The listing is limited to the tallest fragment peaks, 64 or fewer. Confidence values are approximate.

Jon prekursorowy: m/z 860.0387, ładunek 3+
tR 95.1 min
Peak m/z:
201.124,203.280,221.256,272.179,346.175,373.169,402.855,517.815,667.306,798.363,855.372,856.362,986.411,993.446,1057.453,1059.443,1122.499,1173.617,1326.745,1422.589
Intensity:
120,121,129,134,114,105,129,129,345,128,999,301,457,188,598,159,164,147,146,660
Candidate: VTYMVHDFEEGGGVAMGMYNQDK, fairly high
Modifications: none
Calculated monoisotopic mass: 2577.0974 Da
Matched intensity: 71%
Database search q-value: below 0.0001
Protein's organism: Mus musculus
Observed mass: 2577.094 Da
Order not shown by the fragments: V1-T2, Y3-F8, E10-G13, G17-M18, Y19-K23
Annotated peaks:
855.372  y7
1422.589  b13
1057.453  y9
986.411  y8
667.306  y5
993.446  b8
1122.499  b9
201.124  b2
346.175  b3-H2O
373.169  y3-NH3

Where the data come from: The sample material stems from Mus musculus. The sample was digested using trypsin. Instrument and fragmentation method: Orbitrap Exploris 480, HCD.